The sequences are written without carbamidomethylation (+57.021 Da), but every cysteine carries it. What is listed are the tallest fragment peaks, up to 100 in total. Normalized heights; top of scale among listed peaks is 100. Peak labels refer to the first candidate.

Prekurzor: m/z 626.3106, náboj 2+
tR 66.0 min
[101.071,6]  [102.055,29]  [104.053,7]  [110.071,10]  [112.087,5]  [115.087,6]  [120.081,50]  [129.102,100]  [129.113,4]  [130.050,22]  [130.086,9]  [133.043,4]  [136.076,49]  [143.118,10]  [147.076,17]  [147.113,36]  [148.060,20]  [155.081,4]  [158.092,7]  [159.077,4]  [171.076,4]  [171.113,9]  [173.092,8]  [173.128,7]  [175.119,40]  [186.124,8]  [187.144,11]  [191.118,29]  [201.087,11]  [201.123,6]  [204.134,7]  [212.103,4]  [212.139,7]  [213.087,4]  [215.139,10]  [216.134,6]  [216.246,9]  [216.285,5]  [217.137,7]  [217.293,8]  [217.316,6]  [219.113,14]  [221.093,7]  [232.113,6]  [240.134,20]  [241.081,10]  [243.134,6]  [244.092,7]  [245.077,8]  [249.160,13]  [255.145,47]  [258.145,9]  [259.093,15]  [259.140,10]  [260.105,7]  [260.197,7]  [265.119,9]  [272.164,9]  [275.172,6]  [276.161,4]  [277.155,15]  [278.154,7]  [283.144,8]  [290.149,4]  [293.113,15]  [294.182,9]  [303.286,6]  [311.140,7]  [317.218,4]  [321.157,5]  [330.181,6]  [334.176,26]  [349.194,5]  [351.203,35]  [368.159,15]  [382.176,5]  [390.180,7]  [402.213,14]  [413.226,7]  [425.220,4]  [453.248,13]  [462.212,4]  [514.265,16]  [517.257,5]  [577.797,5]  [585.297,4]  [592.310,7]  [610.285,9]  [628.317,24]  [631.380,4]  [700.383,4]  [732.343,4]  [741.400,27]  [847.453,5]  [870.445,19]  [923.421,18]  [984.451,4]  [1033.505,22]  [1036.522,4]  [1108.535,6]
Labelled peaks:
y1 +R 175.119
y3 +TH 413.226
y5 +SQ 628.317
y6 +L 741.400
y7 +E 870.445
y8 +Y 1033.505
y8++ 517.257
b2 +AF 219.113
b3 +Y 382.176
y1-NH3 158.092
b8-NH3 923.421
a2 191.118
imm Q 101.071
imm E 102.055
imm H 110.071
imm R-NH3 112.087
imm F 120.081
imm R 129.113
imm Y 136.076
Candidates, best first:
1) AFYELSQTHR, 0.99
Mods: none; Calculated mass: 1250.6044 Da; Precursor error: +1.8 ppm; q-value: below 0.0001; Source protein: PRKCA-binding protein (PICK1, Q9NRD5); Position in protein: 176-185; Protein's organism: Homo sapiens

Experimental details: The sample derives from Homo sapiens. Recorded for this sample: material: brain tissue; clinical group: idiopathic Parkinson's disease. Proteolytic enzyme: trypsin. Mass spectrometer Q Exactive HF, fragmentation HCD.